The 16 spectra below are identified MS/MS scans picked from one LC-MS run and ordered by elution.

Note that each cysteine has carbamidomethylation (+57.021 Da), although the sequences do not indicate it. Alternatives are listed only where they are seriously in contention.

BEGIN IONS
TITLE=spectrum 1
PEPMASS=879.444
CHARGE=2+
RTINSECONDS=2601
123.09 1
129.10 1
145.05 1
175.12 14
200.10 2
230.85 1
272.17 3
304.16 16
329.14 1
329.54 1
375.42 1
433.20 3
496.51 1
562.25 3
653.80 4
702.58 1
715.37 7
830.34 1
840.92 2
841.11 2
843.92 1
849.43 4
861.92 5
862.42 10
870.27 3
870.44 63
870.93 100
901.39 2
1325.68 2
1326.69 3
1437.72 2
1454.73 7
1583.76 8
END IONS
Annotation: 175.12 [y1 +R] | 304.16 [y2 +E] | 433.20 [y3 +E] | 562.25 [y4 +E] | 715.37 [y12²⁺] | 200.10 [b2 +QA] | 329.14 [b3 +E] | 1325.68 [b12] | 1454.73 [b13 +E] | 1583.76 [b14 +E] | 901.39 [y7-NH3] | 1437.72 [b13-NH3] | 870.44 [prec-H2O²⁺] | 870.93 [prec-NH3²⁺]
Assignment: QAELAAQKAREEEER [90%]
Explained intensity: 83% | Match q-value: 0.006 | Residues the ladder does not order: Q1-A2, L4-E11

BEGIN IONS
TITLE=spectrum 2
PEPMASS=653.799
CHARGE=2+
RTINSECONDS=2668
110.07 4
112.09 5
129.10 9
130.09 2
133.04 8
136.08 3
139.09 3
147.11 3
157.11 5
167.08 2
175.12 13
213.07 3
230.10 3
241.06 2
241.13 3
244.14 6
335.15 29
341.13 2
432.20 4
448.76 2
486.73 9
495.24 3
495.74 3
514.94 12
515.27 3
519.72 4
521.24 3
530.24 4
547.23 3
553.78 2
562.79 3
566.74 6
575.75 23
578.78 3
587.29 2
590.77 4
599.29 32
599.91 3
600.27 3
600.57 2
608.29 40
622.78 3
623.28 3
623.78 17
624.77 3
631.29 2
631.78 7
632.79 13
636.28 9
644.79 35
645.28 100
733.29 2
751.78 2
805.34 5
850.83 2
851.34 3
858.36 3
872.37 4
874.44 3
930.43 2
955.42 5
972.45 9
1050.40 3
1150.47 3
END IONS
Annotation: 175.12 [y1 +R] | 335.15 [y2 +C] | 547.23 [y4 +PD] | 972.45 [b7] | 486.73 [b7²⁺] | 566.74 [b8²⁺ +C] | 157.11 [y1-H2O] | 241.13 [b2-NH3] | 955.42 [b7-NH3] | 644.79 [prec-H2O²⁺] | 645.28 [prec-NH3²⁺] | 600.27 [WCRP internal] | 112.09 [imm(R-NH3)] | 133.04 [imm(C(cam))]
Assignment: TRWCRPDCR [90%]
Explained intensity: 45% | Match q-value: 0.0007 | Residues the ladder does not order: T1-R5, P6-D7

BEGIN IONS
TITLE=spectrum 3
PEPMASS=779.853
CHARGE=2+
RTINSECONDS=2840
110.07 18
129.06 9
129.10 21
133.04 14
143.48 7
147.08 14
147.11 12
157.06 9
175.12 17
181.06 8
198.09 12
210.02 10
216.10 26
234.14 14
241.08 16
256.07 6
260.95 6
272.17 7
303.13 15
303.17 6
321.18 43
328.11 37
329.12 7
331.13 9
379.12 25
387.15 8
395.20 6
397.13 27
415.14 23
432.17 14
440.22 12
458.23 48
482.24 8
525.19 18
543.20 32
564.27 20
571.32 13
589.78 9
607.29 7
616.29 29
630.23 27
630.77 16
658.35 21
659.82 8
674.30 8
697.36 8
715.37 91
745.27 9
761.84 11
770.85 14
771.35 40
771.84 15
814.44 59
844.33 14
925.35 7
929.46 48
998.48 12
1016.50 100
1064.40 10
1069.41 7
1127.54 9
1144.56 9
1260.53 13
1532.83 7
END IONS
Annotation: 147.11 [y1 +K] | 234.14 [y2 +S] | 321.18 [y3 +S] | 458.23 [y4 +H] | 571.32 [y5 +L] | 658.35 [y6 +S] | 715.37 [y7 +G] | 814.44 [y8 +V] | 929.46 [y9 +D] | 1016.50 [y10 +S] | 1144.56 [y11 +Q] | 616.29 [y12²⁺ +S] | 659.82 [y13²⁺ +S] | 241.08 [b2 +(-17.03)-QE] | 328.11 [b3 +S] | 415.14 [b4 +S] | 543.20 [b5 +Q] | 630.23 [b6 +S] | 745.27 [b7 +D] | 844.33 [b8 +V] | 129.10 [y1-H2O] | 303.17 [y3-H2O] | 440.22 [y4-H2O] | 697.36 [y7-H2O] | 998.48 [y10-H2O] | 1127.54 [y11-NH3] | 564.27 [y11-NH3²⁺] | 607.29 [y12-H2O²⁺] | 397.13 [b4-H2O] | 525.19 [b5-H2O] | 387.15 [a4] | 770.85 [prec-H2O²⁺] | 198.09 [SQ-H2O internal] | 216.10 [SQ internal] | 303.13 [SSQ internal] | 331.13 [QSD internal] | 395.20 [GSLH internal] | 432.17 [ESSQ internal] | 110.07 [imm(H)]
Assignment: (-17.03)-QESSQSDVGSLHSSK [99%]
Explained intensity: 76% | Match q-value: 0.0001 | Residues the ladder does not order: Q1-E2

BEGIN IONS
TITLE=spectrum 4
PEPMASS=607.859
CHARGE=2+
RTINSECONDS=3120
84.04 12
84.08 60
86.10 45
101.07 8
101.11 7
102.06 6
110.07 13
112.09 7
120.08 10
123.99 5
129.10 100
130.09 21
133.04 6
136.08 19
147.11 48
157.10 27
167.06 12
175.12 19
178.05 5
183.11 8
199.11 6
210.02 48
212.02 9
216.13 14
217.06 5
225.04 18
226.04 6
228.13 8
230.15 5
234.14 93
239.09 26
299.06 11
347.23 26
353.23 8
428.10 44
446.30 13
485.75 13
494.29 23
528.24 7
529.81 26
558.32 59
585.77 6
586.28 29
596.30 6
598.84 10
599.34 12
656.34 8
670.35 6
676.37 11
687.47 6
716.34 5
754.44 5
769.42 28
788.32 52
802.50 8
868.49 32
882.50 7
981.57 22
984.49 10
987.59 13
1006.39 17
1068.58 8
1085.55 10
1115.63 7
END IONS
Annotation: 147.11 [y1 +K] | 234.14 [y2 +S] | 347.23 [y3 +I] | 446.30 [y4 +V] | 687.47 [y6 +KI] | 802.50 [y7 +D] | 987.59 [y9 +GQ] | 494.29 [y9²⁺] | 529.81 [y10²⁺ +A] | 1115.63 [y11 +G] | 558.32 [y11²⁺] | 157.10 [b2 +VG] | 228.13 [b3 +A] | 528.24 [b6 +GQD] | 656.34 [b7 +K] | 769.42 [b8 +I] | 868.49 [b9 +V] | 981.57 [b10 +I] | 130.09 [y1-NH3] | 216.13 [y2-H2O] | 129.10 [a2] | 599.34 [prec-NH3²⁺] | 84.04 [imm(Q-NH3)] | 84.08 [imm(K-NH3)] | 86.10 [imm(L/I)] | 101.07 [imm(Q)] | 101.11 [imm(K)]
Assignment: VGAGQDKIVISK [99%]
Explained intensity: 60% | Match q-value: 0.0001 | Residues the ladder does not order: G4-Q5

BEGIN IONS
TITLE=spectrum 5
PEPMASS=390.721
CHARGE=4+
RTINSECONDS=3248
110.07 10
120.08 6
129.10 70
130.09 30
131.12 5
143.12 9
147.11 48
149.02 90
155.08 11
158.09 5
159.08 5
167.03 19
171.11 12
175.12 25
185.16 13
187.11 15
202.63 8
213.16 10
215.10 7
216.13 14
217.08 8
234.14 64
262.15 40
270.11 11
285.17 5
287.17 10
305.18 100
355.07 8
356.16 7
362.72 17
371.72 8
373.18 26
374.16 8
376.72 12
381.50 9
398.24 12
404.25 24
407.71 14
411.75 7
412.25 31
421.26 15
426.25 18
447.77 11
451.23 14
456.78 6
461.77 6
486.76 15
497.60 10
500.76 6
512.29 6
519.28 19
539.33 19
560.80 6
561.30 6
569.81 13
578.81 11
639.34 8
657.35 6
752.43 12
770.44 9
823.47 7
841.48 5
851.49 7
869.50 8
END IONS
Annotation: 147.11 [y1 +K] | 234.14 [y2 +S] | 305.18 [y3 +A] | 404.25 [y4 +V] | 202.63 [y4²⁺] | 519.28 [y5 +D] | 657.35 [b6] | 770.44 [b7 +L] | 869.50 [b8 +V] | 578.81 [b11²⁺ +ATD] | 129.10 [y1-H2O] | 130.09 [y1-NH3] | 216.13 [y2-H2O] | 639.34 [b6-H2O] | 752.43 [b7-H2O] | 376.72 [b7-H2O²⁺] | 851.49 [b8-H2O] | 426.25 [b8-H2O²⁺] | 461.77 [b9-H2O²⁺] | 512.29 [b10-H2O²⁺] | 569.81 [b11-H2O²⁺] | 159.08 [a2] | 287.17 [a3] | 143.12 [VA-CO internal] | 171.11 [VA internal] | 185.16 [VL-CO internal] | 187.11 [DV-CO internal] | 213.16 [VL internal] | 215.10 [DV internal] | 217.08 [TD internal]
Assignment: EGKKDVLVATDVASK [99%]
Explained intensity: 54% | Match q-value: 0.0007 | Residues the ladder does not order: E1-V6, A9-T10

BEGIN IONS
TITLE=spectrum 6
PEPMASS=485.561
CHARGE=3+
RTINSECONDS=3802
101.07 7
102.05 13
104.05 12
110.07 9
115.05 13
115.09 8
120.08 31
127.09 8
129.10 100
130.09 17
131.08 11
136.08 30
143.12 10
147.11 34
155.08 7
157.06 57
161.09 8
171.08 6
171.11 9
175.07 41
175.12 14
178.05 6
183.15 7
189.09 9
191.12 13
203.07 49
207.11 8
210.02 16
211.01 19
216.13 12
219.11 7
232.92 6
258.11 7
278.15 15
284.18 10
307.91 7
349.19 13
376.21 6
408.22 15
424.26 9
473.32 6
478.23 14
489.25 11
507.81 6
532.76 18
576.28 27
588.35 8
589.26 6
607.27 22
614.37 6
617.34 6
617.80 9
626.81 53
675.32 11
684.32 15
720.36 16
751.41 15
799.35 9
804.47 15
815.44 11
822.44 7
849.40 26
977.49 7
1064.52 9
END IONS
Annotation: 147.11 [y1 +K] | 278.15 [y2 +M] | 349.19 [y3 +A] | 478.23 [y4 +E] | 607.27 [y5 +E] | 720.36 [y6 +I] | 849.40 [y7 +E] | 977.49 [y8 +K] | 489.25 [y8²⁺] | 1064.52 [y9 +S] | 532.76 [y9²⁺] | 576.28 [y10²⁺ +S] | 626.81 [y11²⁺ +T] | 684.32 [y12²⁺ +D] | 203.07 [b2 +SD] | 589.26 [b11²⁺] | 129.10 [y1-H2O] | 130.09 [y1-NH3] | 617.80 [y11-H2O²⁺] | 675.32 [y12-H2O²⁺] | 175.07 [a2] | 161.09 [TS-CO internal] | 171.08 [TS-H2O internal] | 189.09 [TS internal] | 216.13 [SK internal] | 102.05 [imm(E)] | 104.05 [imm(M)]
Assignment: SDTSSKEIEEAMK [99%]
Explained intensity: 57% | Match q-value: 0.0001 | Residues the ladder does not order: none

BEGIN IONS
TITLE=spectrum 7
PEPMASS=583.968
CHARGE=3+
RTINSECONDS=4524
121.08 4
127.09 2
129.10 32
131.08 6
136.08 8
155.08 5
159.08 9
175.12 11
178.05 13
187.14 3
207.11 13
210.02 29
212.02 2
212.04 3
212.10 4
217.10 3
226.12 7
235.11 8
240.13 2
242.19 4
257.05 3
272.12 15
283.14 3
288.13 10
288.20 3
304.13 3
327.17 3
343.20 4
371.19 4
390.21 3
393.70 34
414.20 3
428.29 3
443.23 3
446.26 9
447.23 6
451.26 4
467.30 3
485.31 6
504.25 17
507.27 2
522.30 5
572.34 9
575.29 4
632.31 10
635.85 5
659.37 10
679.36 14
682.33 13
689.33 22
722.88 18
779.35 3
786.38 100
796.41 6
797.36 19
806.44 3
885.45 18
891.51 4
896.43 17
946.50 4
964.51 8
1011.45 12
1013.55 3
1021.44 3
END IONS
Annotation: 175.12 [y1 +R] | 390.21 [y4 +GSA] | 447.23 [y5 +G] | 504.25 [y6 +G] | 575.29 [y7 +A] | 632.31 [y8 +G] | 689.33 [y9 +G] | 786.38 [y10 +P] | 393.70 [y10²⁺] | 885.45 [y11 +V] | 443.23 [y11²⁺] | 1013.55 [y12 +K] | 635.85 [y15²⁺ +GSL] | 679.36 [y16²⁺ +S] | 722.88 [y17²⁺ +S] | 796.41 [y18²⁺ +F] | 159.08 [b2 +AS] | 964.51 [b10] | 288.13 [b3-H2O] | 946.50 [b10-H2O] | 131.08 [a2] | 127.09 [PG-CO internal] | 155.08 [PG internal] | 207.11 [SF-CO internal] | 212.10 [PGG internal] | 217.10 [SF-H2O internal] | 235.11 [SF internal] | 242.19 [LK internal] | 283.14 [PGGA internal] | 428.29 [SLKV internal]
Assignment: ASFSSGSLKVPGGAGGGSAR [99%]
Explained intensity: 57% | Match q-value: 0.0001 | Residues the ladder does not order: A1-S2, G6-L8, G17-A19

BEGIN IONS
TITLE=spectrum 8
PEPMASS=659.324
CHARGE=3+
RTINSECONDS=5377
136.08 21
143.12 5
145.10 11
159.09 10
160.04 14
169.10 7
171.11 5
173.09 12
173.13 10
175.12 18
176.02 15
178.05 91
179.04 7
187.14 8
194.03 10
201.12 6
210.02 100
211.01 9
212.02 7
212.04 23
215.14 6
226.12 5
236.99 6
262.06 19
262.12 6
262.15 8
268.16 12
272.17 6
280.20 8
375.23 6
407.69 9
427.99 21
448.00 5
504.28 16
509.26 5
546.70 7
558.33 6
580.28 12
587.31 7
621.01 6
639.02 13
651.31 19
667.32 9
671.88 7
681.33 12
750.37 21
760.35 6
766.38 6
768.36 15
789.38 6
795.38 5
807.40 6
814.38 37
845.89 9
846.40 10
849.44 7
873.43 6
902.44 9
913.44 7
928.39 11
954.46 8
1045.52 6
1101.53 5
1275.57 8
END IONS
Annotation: 175.12 [y1 +R] | 262.15 [y2 +S] | 375.23 [y3 +L] | 504.28 [y4 +E] | 651.31 [y5 +M(+15.99)] | 814.38 [y6 +Y] | 407.69 [y6²⁺] | 913.44 [y7 +V] | 1101.53 [y9 +ST] | 1275.57 [y11 +SS] | 795.38 [y14²⁺ +ADK] | 845.89 [y15²⁺ +T] | 902.44 [y16²⁺ +L] | 173.09 [b2 +AT] | 587.31 [y5-CH4SO] | 750.37 [y6-CH4SO] | 849.44 [y7-CH4SO] | 268.16 [b3-H2O] | 1045.52 [b11-H2O] | 145.10 [a2] | 136.08 [imm(Y)] | 846.40 [y15²⁺ isotope]
Assignment: ATLTADKSSSTVYM(+15.99)ELSR [99%]
Explained intensity: 33% | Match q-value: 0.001 | Residues the ladder does not order: A1-T2, A5-K7, S10-T11

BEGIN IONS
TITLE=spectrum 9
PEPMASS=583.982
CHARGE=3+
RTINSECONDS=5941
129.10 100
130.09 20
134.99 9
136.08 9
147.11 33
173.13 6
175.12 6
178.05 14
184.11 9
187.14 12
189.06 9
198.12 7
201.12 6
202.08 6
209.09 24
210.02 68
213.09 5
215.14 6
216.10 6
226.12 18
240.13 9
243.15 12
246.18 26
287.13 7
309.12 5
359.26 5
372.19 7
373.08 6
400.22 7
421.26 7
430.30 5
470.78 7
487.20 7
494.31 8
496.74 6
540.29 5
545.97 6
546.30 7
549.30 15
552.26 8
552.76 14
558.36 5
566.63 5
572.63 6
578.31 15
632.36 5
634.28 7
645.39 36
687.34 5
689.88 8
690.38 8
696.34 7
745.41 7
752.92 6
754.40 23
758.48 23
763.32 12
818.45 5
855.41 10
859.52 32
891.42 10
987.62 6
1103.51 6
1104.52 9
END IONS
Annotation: 147.11 [y1 +K] | 246.18 [y2 +V] | 359.26 [y3 +I] | 430.30 [y4 +A] | 558.36 [y5 +Q] | 645.39 [y6 +S] | 758.48 [y7 +L] | 859.52 [y8 +T] | 987.62 [y9 +K] | 494.31 [y9²⁺] | 632.36 [y11²⁺ +FE] | 689.88 [y12²⁺ +D] | 754.40 [y13²⁺ +E] | 818.45 [y14²⁺ +K] | 243.15 [b2 +NK] | 372.19 [b3 +E] | 634.28 [b5 +DF] | 763.32 [b6 +E] | 891.42 [b7 +K] | 496.74 [b8²⁺ +T] | 696.34 [b12²⁺] | 129.10 [y1-H2O] | 130.09 [y1-NH3] | 421.26 [y8-H2O²⁺] | 226.12 [b2-NH3] | 687.34 [b12-H2O²⁺] | 578.31 [prec-NH3³⁺] | 173.13 [LS-CO internal] | 187.14 [TL-CO internal] | 201.12 [LS internal] | 215.14 [TL internal] | 216.10 [SQ internal] | 287.13 [SQA internal] | 400.22 [LSQA internal] | 690.38 [y12²⁺ isotope]
Assignment: NKEDFEKTLSQAIVK [99%]
Explained intensity: 63% | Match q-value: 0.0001 | Residues the ladder does not order: none

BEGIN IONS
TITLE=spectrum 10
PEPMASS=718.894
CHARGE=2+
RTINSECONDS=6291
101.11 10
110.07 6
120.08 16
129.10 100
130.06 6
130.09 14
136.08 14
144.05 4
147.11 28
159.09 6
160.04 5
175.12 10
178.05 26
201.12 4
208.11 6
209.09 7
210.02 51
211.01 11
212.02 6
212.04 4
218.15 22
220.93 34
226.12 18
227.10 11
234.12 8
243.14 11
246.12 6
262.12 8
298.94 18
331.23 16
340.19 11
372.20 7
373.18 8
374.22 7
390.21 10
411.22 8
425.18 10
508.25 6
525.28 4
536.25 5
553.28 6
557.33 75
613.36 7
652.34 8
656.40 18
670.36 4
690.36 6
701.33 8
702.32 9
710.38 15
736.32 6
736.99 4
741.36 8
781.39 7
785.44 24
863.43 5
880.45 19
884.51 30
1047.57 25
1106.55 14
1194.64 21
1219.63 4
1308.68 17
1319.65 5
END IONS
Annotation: 147.11 [y1 +K] | 218.15 [y2 +A] | 331.23 [y3 +L] | 557.33 [y5 +PE] | 656.40 [y6 +V] | 785.44 [y7 +E] | 884.51 [y8 +V] | 1047.57 [y9 +Y] | 1194.64 [y10 +F] | 1308.68 [y11 +N] | 243.14 [b2 +KN] | 390.21 [b3 +F] | 553.28 [b4 +Y] | 652.34 [b5 +V] | 781.39 [b6 +E] | 880.45 [b7 +V] | 1106.55 [b9 +PE] | 1219.63 [b10 +L] | 129.10 [y1-H2O] | 130.09 [y1-NH3] | 201.12 [y2-NH3] | 226.12 [b2-NH3] | 372.20 [b3-H2O] | 373.18 [b3-NH3] | 536.25 [b4-NH3] | 863.43 [b7-NH3] | 101.11 [a1] | 525.28 [a4] | 710.38 [prec-NH3²⁺] | 209.09 [PE-H2O internal] | 227.10 [PE internal] | 234.12 [NF-CO internal] | 262.12 [NF internal] | 340.19 [PEL internal] | 411.22 [PELA internal] | 425.18 [NFY internal] | 120.08 [imm(F)] | 136.08 [imm(Y)]
Assignment: KNFYVEVPELAK [99%]
Explained intensity: 70% | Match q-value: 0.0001 | Residues the ladder does not order: P8-E9

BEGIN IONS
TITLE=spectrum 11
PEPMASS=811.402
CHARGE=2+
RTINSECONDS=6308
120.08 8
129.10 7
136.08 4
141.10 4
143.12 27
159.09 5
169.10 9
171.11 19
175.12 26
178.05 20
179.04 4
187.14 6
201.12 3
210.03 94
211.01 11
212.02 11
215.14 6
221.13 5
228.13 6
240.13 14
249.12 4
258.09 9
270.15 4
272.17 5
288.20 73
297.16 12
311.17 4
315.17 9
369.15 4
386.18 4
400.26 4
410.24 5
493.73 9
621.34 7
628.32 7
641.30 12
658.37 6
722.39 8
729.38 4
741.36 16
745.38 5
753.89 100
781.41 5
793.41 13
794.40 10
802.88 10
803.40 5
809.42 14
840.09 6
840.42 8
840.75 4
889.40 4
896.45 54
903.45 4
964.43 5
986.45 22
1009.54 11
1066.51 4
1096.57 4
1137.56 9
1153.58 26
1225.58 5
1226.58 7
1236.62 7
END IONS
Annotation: 175.12 [y1 +R] | 658.37 [y6] | 903.45 [y8 +MN] | 1066.51 [y9 +Y] | 1137.56 [y10 +A] | 1236.62 [y11 +V] | 753.89 [y13²⁺ +NR] | 386.18 [b3 +DNR] | 964.43 [b8] | 745.38 [y13-NH3²⁺] | 369.15 [b3-NH3] | 802.88 [prec-NH3²⁺] | 136.08 [imm(Y)]
Assignment: DNRVAYMNPIAMAR [99%]
Explained intensity: 23% | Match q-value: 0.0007 | Residues the ladder does not order: N2-R3, M7-N8, P9-A13

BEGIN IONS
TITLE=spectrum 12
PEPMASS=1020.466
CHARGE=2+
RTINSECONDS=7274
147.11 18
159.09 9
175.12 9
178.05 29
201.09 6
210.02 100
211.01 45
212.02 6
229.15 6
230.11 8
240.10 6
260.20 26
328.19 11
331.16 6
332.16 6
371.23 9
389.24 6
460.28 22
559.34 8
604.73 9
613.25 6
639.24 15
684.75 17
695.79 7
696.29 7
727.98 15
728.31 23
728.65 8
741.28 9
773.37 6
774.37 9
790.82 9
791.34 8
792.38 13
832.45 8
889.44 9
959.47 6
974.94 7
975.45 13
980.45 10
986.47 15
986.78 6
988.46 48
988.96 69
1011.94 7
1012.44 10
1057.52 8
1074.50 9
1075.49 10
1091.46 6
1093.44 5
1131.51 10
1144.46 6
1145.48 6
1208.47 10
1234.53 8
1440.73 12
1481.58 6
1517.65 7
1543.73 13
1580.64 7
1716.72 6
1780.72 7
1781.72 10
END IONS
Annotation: 147.11 [y1 +K] | 260.20 [y2 +I] | 389.24 [y3 +E] | 460.28 [y4 +A] | 559.34 [y5 +V] | 832.45 [y7 +CI] | 889.44 [y15²⁺] | 1093.44 [b9] | 1208.47 [b10 +D] | 604.73 [b10²⁺] | 684.75 [b11²⁺ +C] | 1481.58 [b12 +I] | 741.28 [b12²⁺] | 1580.64 [b13 +V] | 790.82 [b13²⁺] | 1780.72 [b15 +AE] | 371.23 [y3-H2O] | 1144.46 [b10-CH4SO] | 1716.72 [b15-CH4SO] | 988.46 [prec-CH4SO²⁺] | 1011.94 [prec-NH3²⁺] | 988.96 [prec-CH4SO²⁺ isotope] | 1781.72 [b15 isotope]
Assignment: M(+15.99)DNSRDLNMDCIVAEIK [85%]; else MDNSRDLNM(+15.99)DCIVAEIK [10%]
The doubt is over which residue is modified.
Explained intensity: 39% | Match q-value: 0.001 | Residues the ladder does not order: M1-D2, N3-M9

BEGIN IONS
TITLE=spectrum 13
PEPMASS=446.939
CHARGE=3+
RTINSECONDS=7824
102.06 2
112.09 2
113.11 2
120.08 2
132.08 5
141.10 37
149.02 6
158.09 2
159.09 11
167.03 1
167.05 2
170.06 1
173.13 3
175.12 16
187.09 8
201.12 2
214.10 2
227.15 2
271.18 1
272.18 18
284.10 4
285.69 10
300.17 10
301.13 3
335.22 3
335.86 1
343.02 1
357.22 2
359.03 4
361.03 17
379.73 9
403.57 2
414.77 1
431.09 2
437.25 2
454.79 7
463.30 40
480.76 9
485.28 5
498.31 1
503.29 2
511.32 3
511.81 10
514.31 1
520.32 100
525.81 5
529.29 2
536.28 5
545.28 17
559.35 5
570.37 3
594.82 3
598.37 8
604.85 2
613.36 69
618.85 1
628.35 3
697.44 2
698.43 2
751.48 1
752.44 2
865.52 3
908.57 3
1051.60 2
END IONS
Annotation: 175.12 [y1 +R] | 559.35 [y5] | 414.77 [y7²⁺ +LR] | 463.30 [y8²⁺ +P] | 520.32 [y9²⁺ +N] | 613.36 [y10²⁺ +W] | 300.17 [b2 +LW] | 1051.60 [b9] | 158.09 [y1-NH3] | 271.18 [y2-NH3] | 698.43 [y6-NH3] | 908.57 [y8-NH3] | 454.79 [y8-NH3²⁺] | 511.32 [y9-H2O²⁺] | 511.81 [y9-NH3²⁺] | 604.85 [y10-NH3²⁺] | 272.18 [a2] | 301.13 [WN internal] | 112.09 [imm(R-NH3)] | 159.09 [imm(W)]
Assignment: LWNPLRGTLLR [99%]
Explained intensity: 60% | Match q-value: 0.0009 | Residues the ladder does not order: L5-R6, G7-L9

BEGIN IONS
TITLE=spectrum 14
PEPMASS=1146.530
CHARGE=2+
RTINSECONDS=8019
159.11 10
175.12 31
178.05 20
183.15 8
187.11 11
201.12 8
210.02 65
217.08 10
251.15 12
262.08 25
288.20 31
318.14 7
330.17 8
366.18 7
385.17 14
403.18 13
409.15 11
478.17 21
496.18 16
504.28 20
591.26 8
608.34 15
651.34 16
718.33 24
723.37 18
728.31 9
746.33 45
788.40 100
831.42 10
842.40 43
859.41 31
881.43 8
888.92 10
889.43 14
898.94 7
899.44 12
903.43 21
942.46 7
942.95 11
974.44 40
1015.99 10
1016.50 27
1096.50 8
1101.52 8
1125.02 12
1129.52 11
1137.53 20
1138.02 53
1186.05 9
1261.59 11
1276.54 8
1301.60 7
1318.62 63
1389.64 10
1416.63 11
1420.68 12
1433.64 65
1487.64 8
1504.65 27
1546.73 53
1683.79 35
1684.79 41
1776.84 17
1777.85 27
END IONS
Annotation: 175.12 [y1 +R] | 288.20 [y2 +L] | 504.28 [y4 +SE] | 651.34 [y5 +F] | 788.40 [y6 +H] | 903.43 [y7 +D] | 1016.50 [y8 +L] | 1261.59 [y10 +NM] | 1318.62 [y11 +G] | 1433.64 [y12 +D] | 1546.73 [y13 +L] | 1683.79 [y14 +H] | 842.40 [y14²⁺] | 898.94 [y15²⁺ +L] | 942.46 [y16²⁺ +S] | 1015.99 [y17²⁺ +F] | 262.08 [b2 +TC] | 409.15 [b3 +F] | 496.18 [b4 +S] | 746.33 [b6 +LH] | 859.41 [b7 +L] | 974.44 [b8 +D] | 1276.54 [b11 +GNM] | 1504.65 [b13 +LD] | 1301.60 [y11-NH3] | 478.17 [b4-H2O] | 591.26 [b5-H2O] | 728.31 [b6-H2O] | 718.33 [a6] | 1137.53 [prec-H2O²⁺] | 201.12 [SL internal] | 217.08 [SE internal] | 251.15 [LH internal] | 330.17 [SEL internal] | 366.18 [HLD internal] | 899.44 [y15²⁺ isotope] | 942.95 [y16²⁺ isotope] | 1138.02 [prec-H2O²⁺ isotope] | 1684.79 [y14 isotope]
Assignment: TCFSLHLDGNMLDHFSELR [99%]
Explained intensity: 74% | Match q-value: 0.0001 | Residues the ladder does not order: T1-C2, N10-M11, S16-E17

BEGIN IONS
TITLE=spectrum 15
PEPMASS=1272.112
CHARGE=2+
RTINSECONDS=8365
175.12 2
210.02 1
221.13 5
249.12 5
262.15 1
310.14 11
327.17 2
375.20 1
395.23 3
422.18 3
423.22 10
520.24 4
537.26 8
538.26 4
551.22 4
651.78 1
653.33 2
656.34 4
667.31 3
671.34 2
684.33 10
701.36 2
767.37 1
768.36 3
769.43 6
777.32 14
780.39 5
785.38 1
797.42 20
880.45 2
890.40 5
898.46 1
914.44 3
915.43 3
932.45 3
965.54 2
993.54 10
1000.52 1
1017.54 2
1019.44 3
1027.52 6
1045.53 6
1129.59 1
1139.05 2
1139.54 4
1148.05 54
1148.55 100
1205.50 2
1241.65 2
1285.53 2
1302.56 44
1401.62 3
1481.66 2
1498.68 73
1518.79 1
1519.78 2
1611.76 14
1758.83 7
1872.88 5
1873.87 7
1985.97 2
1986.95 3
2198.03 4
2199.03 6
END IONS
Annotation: 175.12 [y1 +R] | 262.15 [y2 +S] | 422.18 [y3 +C] | 551.22 [y4 +E] | 777.32 [y6 +PE] | 890.40 [y7 +L] | 1019.44 [y8 +E] | 1205.50 [y10 +GE] | 1302.56 [y11 +P] | 651.78 [y11²⁺] | 1401.62 [y12 +V] | 1498.68 [y13 +P] | 1611.76 [y14 +L] | 1758.83 [y15 +F] | 1872.88 [y16 +N] | 1985.97 [y17 +L] | 2198.03 [y19 +PD] | 1148.05 [y20²⁺ +P] | 249.12 [b2 +TF] | 671.34 [b6] | 785.38 [b7 +N] | 932.45 [b8 +F] | 1045.53 [b9 +L] | 1241.65 [b11 +PV] | 1285.53 [y11-NH3] | 1481.66 [y13-NH3] | 1139.05 [y20-H2O²⁺] | 1139.54 [y20-NH3²⁺] | 653.33 [b6-H2O] | 767.37 [b7-H2O] | 768.36 [b7-NH3] | 914.44 [b8-H2O] | 1027.52 [b9-H2O] | 221.13 [a2] | 1017.54 [a9] | 310.14 [PPD internal] | 375.20 [LNF internal] | 423.22 [PPDL internal] | 537.26 [PPDLN internal] | 684.33 [PPDLNF internal] | 1148.55 [y20²⁺ isotope] | 1873.87 [y16 isotope] | 2199.03 [y19 isotope]
Assignment: TFPPDLNFLPVPGEELPEECSR [99%]
Explained intensity: 85% | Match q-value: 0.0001 | Residues the ladder does not order: T1-F2, P4-D5, G13-E14, P17-E18

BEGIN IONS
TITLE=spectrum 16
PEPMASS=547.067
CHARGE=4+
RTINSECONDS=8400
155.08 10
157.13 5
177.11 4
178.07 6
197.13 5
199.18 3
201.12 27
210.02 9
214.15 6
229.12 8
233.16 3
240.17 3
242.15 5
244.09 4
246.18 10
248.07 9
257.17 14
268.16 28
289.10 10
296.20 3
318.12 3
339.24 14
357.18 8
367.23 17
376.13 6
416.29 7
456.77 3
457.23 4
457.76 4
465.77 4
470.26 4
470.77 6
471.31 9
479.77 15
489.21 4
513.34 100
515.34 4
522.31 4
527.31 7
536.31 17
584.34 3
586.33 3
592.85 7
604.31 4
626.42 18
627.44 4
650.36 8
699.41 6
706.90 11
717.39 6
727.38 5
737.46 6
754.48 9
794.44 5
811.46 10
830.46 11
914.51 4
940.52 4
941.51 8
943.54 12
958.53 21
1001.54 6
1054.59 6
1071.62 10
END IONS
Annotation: 246.18 [y2 +VK] | 416.29 [y4 +GL] | 513.34 [y5 +P] | 257.17 [y5²⁺] | 626.42 [y6 +I] | 754.48 [y7 +Q] | 914.51 [y8 +C] | 457.76 [y8²⁺] | 1001.54 [y9 +S] | 794.44 [y15²⁺] | 242.15 [b2 +QL] | 811.46 [b8] | 958.53 [b9 +F] | 479.77 [b9²⁺] | 1071.62 [b10 +L] | 536.31 [b10²⁺] | 592.85 [b11²⁺ +L] | 737.46 [y7-NH3] | 233.16 [b4-H2O²⁺] | 940.52 [b9-H2O] | 941.51 [b9-NH3] | 470.77 [b9-H2O²⁺] | 1054.59 [b10-NH3] | 527.31 [b10-H2O²⁺] | 584.34 [b11-NH3²⁺] | 214.15 [a2] | 155.08 [PG internal] | 201.12 [LS internal] | 248.07 [SC internal] | 268.16 [IPG internal] | 289.10 [CQ internal] | 367.23 [PGLV internal] | 376.13 [SCQ internal] | 489.21 [LSCQ internal]
Assignment: QLLKDAAAFLLSCQIPGLVK [99%]
Explained intensity: 70% | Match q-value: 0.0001 | Residues the ladder does not order: Q1-L2, L3-D5, G17-L18, V19-K20

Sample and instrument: Organisms in this study: Homo sapiens and Mus musculus. The protein sample was treated with trypsin for digestion. Instrument of acquisition: Q Exactive.